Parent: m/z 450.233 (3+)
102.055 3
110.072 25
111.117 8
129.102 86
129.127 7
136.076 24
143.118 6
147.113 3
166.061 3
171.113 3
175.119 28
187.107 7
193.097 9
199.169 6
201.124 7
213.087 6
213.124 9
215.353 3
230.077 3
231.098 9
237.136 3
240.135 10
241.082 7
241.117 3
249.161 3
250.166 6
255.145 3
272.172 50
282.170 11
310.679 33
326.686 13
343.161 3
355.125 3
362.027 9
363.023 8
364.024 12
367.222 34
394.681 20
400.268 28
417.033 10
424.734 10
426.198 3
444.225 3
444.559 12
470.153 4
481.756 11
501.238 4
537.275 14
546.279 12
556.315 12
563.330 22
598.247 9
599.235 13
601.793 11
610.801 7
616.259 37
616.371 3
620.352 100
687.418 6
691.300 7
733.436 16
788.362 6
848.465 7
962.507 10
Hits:
#1 KEEGGN(deam)LGYKPR - 99%
PTMs: deamidation on N6 | Calculated mass: 1347.6783 Da | Cleavages seen: 10 of 11 | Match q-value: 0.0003 | Protein: Glutamine synthetase (glnA, Q0RFE4) | Residues: 166-177 | Taxon: Frankia alni | Observed mass: 1347.677 Da | Order taken from the database: none
Interpreted peaks: 175.119 = y1, 272.172 = y2, 400.268 = y3, 563.330 = y4, 282.170 = y4^2+, 620.352 = y5, 310.679 = y5^2+, 733.436 = y6, 367.222 = y6^2+, 848.465 = y7, 424.734 = y7^2+, 962.507 = y9, 481.756 = y9^2+, 546.279 = y10^2+, 610.801 = y11^2+, 616.259 = b6, 255.145 = y2-NH3, 537.275 = y10-H2O^2+, 601.793 = y11-H2O^2+, 240.135 = b2-H2O, 241.117 = b2-NH3, 426.198 = b4-H2O, 598.247 = b6-H2O, 599.235 = b6-NH3, 444.225 = p-H2O^3+, 444.559 = p-NH3^3+, 143.118 = internal LG-CO, 171.113 = internal LG, 230.077 = internal GGN(deam), 343.161 = internal GGN(deam)L, 102.055 = immonium E, 136.076 = immonium Y

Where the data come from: Organism of origin: Frankia alni ACN14a. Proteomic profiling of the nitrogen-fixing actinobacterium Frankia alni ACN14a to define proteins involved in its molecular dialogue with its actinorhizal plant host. Recorded for this sample: strain: ACN14a. Digestion: trypsin. Note that the instrument was Q Exactive.